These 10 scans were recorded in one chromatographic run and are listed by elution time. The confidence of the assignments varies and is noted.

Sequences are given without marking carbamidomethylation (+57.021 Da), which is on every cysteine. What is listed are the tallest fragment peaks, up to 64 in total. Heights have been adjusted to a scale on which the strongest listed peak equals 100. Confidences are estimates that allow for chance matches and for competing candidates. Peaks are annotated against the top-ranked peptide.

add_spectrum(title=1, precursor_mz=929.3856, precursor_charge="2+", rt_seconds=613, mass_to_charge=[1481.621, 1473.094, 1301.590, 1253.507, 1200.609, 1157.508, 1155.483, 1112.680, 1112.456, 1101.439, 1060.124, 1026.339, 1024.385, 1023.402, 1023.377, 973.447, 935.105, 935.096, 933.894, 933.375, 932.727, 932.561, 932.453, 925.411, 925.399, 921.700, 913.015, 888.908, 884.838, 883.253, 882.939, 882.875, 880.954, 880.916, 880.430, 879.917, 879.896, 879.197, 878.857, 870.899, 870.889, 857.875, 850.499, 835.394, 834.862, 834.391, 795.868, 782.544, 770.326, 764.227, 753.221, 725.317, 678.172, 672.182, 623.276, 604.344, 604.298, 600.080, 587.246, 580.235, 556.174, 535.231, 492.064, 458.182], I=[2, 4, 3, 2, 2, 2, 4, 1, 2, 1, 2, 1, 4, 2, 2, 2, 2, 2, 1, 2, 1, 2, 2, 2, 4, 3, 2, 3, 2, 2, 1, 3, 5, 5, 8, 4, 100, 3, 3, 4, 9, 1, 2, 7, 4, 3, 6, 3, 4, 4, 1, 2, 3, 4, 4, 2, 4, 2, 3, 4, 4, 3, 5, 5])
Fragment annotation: -
Possible sequences: unassigned

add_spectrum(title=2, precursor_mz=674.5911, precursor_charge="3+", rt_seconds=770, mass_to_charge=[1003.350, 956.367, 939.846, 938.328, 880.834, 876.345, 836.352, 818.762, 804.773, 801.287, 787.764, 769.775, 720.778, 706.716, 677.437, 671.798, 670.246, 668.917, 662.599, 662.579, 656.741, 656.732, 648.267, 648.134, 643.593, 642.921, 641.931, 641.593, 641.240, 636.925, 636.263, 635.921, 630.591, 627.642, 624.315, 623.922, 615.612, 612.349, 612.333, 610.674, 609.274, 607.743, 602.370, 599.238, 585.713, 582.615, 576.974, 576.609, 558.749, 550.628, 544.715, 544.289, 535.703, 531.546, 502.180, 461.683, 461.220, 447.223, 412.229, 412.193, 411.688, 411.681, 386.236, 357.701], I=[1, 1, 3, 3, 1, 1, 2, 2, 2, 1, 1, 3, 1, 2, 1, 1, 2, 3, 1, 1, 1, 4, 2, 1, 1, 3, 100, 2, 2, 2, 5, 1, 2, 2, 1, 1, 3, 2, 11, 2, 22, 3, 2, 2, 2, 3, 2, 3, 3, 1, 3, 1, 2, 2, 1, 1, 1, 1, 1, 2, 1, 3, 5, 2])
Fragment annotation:
* 386.24 = y4
* 612.33 = y6
* 836.35 = y8
* 1003.35 = y9
* 502.18 = y9 2+
* 818.76 = b13 2+
* 938.33 = b16 2+
* 412.23 = b4-H3PO4
* 411.68 = b7-H3PO4 2+
* 461.22 = b8-H3PO4 2+
* 544.72 = b9-H3PO4 2+
* 656.73 = b11-H3PO4 2+
* 769.78 = b13-H3PO4 2+
* 641.93 = parent-H3PO4 3+
* 668.92 = parent-NH3 3+
Possible sequences:
1. RVSS[Phospho]SRS[Phospho]VS[Phospho]GS[Phospho]PEPAAK	outside chance
2. RVS[Phospho]SS[Phospho]RSVS[Phospho]GS[Phospho]PEPAAK	outside chance
3. RVS[Phospho]SSRS[Phospho]VS[Phospho]GS[Phospho]PEPAAK	outside chance
4. RVSS[Phospho]S[Phospho]RSVS[Phospho]GS[Phospho]PEPAAK	outside chance
The doubt is over which residue is modified.

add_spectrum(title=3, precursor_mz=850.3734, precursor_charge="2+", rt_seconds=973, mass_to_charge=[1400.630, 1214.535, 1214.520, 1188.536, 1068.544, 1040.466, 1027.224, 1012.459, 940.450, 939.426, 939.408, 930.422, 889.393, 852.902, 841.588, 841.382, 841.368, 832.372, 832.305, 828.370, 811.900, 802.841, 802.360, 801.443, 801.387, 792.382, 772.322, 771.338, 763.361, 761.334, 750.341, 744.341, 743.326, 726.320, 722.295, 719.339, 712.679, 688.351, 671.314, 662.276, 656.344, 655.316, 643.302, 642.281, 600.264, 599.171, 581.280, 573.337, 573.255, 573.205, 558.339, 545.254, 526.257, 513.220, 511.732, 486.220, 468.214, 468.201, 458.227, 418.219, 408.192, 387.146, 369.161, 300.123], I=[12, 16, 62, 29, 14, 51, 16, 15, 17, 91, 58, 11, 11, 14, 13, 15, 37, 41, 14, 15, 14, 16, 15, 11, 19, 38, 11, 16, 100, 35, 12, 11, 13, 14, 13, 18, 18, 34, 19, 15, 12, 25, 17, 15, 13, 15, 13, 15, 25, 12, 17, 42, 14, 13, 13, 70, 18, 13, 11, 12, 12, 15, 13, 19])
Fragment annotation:
* 771.34 = y7
* 939.43 = y9
* 1040.47 = y10
* 1214.54 = y12
* 1400.63 = y14
* 300.12 = b3
* 387.15 = b4
* 486.22 = b5
* 573.26 = b6
* 761.33 = b8
* 1188.54 = b13
* 511.73 = y10-H2O 2+
* 468.21 = b5-H2O
* 642.28 = b7-H2O
* 743.33 = b8-H2O
* 458.23 = a5
* 545.25 = a6
* 801.39 = parent-H3PO4 2+
* 841.37 = parent-H2O 2+
Possible sequences:
1. PSDSVSSTPAATSTPS[Phospho]K	uncertain
2. PSDSVSSTPAATST[Phospho]PSK	outside chance
3. PSDSVSSTPAATS[Phospho]TPSK	outside chance
The doubt is over which residue is modified.

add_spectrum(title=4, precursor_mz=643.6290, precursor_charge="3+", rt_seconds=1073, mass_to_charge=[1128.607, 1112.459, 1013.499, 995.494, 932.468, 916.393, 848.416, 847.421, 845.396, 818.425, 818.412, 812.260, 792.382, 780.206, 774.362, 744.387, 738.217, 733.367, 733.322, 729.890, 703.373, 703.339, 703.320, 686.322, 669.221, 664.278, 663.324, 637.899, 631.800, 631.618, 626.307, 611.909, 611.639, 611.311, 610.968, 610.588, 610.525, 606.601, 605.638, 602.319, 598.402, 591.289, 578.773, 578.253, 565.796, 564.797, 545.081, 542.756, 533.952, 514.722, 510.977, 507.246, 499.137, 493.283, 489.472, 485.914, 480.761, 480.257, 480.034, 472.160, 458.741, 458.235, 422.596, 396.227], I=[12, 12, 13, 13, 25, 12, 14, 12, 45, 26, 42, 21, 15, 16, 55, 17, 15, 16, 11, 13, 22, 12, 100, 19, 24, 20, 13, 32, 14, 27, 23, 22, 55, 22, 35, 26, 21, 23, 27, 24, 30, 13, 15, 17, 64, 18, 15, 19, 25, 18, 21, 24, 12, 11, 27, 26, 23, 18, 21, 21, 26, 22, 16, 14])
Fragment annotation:
* 703.32 = y7
* 774.36 = y8
* 845.40 = y9
* 1013.50 = y11
* 507.25 = y11 2+
* 396.23 = b4
* 493.28 = b5
* 916.39 = b8
* 995.49 = y11-H2O
* 818.41 = b8-H3PO4
* 610.97 = parent-H3PO4 3+
Possible sequences:
1. APVQPQQS[Phospho]PAAAPGGTDEK	probable
Explained intensity: 24%; Backbone bonds with an ion: 6 of 18; Stretches of unproven order: A1-Q4, Q6-S8, P9-A10, P13-K19

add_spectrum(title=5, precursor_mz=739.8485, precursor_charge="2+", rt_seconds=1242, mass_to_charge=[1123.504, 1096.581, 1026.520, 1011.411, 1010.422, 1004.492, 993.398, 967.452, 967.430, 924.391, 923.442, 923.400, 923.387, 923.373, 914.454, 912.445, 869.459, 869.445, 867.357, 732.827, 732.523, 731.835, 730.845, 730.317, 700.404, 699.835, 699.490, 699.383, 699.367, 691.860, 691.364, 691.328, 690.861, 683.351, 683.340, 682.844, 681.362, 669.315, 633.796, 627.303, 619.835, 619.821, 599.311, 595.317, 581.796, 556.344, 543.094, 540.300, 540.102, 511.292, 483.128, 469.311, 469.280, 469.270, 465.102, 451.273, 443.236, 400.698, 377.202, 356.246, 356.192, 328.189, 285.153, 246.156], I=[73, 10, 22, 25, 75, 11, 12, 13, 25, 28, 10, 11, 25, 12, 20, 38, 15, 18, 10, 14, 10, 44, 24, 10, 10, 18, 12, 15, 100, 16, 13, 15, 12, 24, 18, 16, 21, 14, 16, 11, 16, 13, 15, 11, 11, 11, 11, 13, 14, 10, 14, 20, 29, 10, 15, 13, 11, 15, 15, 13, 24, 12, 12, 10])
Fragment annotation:
* 377.20 = y3
* 699.37 = y6
* 923.39 = y8
* 1010.42 = y9
* 1123.50 = y10
* 285.15 = b4
* 356.19 = b5
* 469.28 = b6
* 681.36 = y6-H2O
* 912.45 = y9-H3PO4
* 993.40 = y9-NH3
* 619.82 = y13-H3PO4 2+
* 451.27 = b6-H2O
* 595.32 = b8-H2O
* 690.86 = parent-H3PO4 2+
* 730.85 = parent-H2O 2+
* 691.36 = parent-H3PO4 2+ isotope
* 691.86 = parent-H3PO4 2+ 2nd isotope
* 924.39 = y8 isotope
Possible sequences:
1. AAAAALSGS[Phospho]PPQTEK	secure
Explained intensity: 45%; Backbone bonds with an ion: 6 of 14; Stretches of unproven order: G8-S9, P10-Q12, T13-K15

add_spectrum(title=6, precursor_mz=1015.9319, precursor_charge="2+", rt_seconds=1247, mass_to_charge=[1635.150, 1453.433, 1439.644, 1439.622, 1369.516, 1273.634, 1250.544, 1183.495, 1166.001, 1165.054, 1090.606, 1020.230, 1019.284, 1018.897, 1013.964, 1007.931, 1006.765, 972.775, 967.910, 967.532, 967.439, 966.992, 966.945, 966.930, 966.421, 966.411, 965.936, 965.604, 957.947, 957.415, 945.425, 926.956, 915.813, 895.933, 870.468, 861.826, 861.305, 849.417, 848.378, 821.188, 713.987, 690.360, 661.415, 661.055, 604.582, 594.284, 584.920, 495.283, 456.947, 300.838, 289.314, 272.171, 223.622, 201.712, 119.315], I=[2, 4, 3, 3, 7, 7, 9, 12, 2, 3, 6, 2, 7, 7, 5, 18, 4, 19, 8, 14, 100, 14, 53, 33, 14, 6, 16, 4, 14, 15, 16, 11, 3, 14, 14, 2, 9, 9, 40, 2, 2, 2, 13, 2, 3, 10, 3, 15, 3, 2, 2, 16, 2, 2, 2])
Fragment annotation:
* 272.17 = y2
* 861.31 = y7
* 1183.50 = y10
* 848.38 = b8
* 945.43 = b9
* 594.28 = b7-H3PO4
* 966.95 = parent-H3PO4 2+
* 967.44 = parent-H3PO4 2+ isotope
Possible sequences:
1. AGLGS[Phospho]PERPPKTS[Phospho]PGS[Phospho]PR	outside chance
2. AGLGS[Phospho]PERPPKT[Phospho]SPGS[Phospho]PR	outside chance
The doubt is over which residue is modified.

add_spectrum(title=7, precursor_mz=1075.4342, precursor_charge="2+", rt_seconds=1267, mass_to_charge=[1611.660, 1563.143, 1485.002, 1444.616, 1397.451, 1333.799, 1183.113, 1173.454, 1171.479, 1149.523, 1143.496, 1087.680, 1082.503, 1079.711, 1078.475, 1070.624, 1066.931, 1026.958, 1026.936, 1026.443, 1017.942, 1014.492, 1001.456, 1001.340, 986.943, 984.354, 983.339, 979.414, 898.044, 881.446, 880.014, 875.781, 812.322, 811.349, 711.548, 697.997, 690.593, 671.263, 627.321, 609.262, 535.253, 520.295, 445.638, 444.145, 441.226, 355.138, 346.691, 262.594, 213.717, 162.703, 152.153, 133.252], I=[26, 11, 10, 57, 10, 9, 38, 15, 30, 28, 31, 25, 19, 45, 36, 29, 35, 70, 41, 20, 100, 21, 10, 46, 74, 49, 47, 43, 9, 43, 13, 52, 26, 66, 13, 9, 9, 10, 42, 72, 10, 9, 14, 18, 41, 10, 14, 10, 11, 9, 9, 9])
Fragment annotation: -
Possible sequences: no confident match

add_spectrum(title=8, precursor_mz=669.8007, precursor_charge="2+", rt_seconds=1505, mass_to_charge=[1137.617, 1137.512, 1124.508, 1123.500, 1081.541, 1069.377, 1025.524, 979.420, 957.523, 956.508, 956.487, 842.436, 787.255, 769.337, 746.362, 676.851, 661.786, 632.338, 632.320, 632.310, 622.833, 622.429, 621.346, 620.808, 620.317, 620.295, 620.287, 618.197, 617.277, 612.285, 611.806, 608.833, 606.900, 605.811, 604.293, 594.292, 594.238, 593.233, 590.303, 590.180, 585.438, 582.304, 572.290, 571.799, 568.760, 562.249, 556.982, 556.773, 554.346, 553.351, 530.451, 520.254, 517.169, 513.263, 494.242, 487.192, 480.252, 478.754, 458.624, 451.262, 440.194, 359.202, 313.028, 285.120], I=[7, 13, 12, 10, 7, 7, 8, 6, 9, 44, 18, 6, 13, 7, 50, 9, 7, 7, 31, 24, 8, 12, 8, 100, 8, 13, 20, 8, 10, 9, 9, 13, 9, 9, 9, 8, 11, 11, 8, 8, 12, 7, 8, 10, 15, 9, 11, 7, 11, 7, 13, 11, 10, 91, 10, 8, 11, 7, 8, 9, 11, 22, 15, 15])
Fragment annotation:
* 359.20 = y3
* 632.32 = y5
* 746.36 = y6
* 956.51 = y8
* 478.75 = y8 2+
* 1123.50 = y9
* 562.25 = y9 2+
* 593.23 = b5
* 617.28 = b10 2+
* 1025.52 = y9-H3PO4
* 513.26 = y9-H3PO4 2+
* 285.12 = b3-H3PO4
* 769.34 = b7-H3PO4
* 620.81 = parent-H3PO4 2+
* 1124.51 = y9 isotope
Possible sequences:
1. SQS[Phospho]PINCIRPS	secure
Explained intensity: 46%; Backbone bonds with an ion: 6 of 10; Stretches of unproven order: S1-Q2, P4-I5, C7-I8, R9-P10

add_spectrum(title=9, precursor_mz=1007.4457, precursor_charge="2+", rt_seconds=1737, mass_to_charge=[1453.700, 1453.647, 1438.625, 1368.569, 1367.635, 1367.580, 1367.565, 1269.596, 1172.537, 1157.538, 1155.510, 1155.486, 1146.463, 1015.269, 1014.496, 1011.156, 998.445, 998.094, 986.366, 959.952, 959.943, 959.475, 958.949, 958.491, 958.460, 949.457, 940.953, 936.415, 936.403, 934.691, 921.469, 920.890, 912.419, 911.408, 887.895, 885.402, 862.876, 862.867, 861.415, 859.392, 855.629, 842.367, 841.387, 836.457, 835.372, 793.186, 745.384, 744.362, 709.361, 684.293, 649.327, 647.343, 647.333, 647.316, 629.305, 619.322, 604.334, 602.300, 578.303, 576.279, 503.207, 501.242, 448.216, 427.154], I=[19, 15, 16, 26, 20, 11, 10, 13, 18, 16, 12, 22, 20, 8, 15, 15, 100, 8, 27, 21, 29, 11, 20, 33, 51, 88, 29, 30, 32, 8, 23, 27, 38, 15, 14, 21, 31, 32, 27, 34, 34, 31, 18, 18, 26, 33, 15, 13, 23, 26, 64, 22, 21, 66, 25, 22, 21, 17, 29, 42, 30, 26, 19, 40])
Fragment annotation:
* 604.33 = y5
* 1155.49 = y10
* 1367.58 = y12
* 684.29 = y12 2+
* 1438.63 = y13
* 862.88 = y16 2+
* 936.40 = y17 2+
* 448.22 = b5
* 576.28 = b6
* 647.32 = b7
* 744.36 = b8
* 859.39 = b9
* 1172.54 = y11-H3PO4
* 1269.60 = y12-H3PO4
* 629.31 = b7-H2O
* 841.39 = b9-H2O
* 842.37 = b9-NH3
* 619.32 = a7
* 958.46 = parent-H3PO4 2+
* 998.45 = parent-H2O 2+
Possible sequences:
1. AAFGTQAPDPGS[Phospho]TESLQEK	outside chance
2. AAFGTQAPDPGSTES[Phospho]LQEK	outside chance
3. AAFGTQAPDPGST[Phospho]ESLQEK	outside chance
The doubt is over which residue is modified.

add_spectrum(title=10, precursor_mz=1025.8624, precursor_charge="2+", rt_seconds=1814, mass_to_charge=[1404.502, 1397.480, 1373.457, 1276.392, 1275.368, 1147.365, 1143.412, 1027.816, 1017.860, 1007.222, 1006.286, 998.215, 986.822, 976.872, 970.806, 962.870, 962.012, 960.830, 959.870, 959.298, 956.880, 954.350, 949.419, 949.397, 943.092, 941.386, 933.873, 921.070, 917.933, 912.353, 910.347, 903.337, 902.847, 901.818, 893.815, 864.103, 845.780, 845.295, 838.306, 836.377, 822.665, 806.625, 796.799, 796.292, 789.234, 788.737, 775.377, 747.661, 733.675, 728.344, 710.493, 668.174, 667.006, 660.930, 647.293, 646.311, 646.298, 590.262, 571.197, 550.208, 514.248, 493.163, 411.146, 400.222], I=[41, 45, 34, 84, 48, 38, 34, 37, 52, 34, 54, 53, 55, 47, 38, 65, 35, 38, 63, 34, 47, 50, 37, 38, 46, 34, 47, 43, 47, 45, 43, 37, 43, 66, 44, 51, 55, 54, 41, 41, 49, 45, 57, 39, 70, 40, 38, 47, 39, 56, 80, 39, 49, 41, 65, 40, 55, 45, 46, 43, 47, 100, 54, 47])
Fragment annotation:
* 590.26 = y5
* 647.29 = y6
* 1143.41 = y10
* 1373.46 = y12
* 493.16 = b4
* 1275.37 = b12
* 976.87 = parent-H3PO4 2+
Possible sequences:
1. M[Oxidation]ESEGGADDS[Phospho]AEEGDLLDD	favoured

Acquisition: The analysed material came from Homo sapiens. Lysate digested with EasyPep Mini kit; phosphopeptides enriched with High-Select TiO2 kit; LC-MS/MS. Sample details: strain: HEK293T; material: cell lysate; extract: TiO2 phosphopeptide enrichment; genotype: GFP only (control). The proteins had been digested by trypsin.